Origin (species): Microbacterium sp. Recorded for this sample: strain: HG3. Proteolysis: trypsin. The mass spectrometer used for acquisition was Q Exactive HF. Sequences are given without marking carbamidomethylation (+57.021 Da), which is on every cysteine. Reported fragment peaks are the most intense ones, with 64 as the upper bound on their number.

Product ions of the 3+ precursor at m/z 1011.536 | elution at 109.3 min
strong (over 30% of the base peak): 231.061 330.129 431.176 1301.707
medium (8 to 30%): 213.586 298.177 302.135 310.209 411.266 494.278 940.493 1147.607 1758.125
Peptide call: DDVTPVLTGVQLEVSGQTLSLVATDRYR
Assignment confidence: tentative
Other possibilities: none close
Precursor neutral mass: 3031.586 Da
What each peak is: b3 (330.13), b4 (431.18), b2 (231.06), y24²⁺ (1301.71), int PVL (310.21), y3 (494.28), a3 (302.14), int VTP (298.18)